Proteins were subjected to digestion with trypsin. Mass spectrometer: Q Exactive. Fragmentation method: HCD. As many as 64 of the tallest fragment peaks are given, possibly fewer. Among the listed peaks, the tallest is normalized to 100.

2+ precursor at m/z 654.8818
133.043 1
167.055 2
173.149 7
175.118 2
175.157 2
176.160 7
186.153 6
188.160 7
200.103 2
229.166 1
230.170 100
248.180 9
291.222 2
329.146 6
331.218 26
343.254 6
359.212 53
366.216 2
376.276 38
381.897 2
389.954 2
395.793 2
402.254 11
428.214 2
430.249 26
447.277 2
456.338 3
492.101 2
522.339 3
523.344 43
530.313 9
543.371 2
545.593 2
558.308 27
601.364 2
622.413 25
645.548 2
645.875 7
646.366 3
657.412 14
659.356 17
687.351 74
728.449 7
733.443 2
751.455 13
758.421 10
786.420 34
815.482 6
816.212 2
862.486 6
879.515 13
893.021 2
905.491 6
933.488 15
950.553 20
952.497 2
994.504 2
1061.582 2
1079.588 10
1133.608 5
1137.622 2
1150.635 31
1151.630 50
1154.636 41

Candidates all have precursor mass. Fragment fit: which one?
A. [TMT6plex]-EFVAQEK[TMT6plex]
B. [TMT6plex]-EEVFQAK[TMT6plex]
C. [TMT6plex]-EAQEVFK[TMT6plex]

(C)

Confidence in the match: 0.99
Ions assigned:
  376.276 y1
  523.344 y2
  622.413 y3
  751.455 y4
  879.515 y5
  950.553 y6
  359.212 b1
  430.249 b2
  558.308 b3
  687.351 b4
  786.420 b5
  933.488 b6
  733.443 y4-H2O
  862.486 y5-NH3
  331.218 a1
  402.254 a2
  530.313 a3
  659.356 a4
  758.421 a5
  905.491 a6
  645.875 p-H2O(2+)
  646.366 p-NH3(2+)
  200.103 int AQ
  329.146 int AQE
  428.214 int AQEV
  230.170 tag ion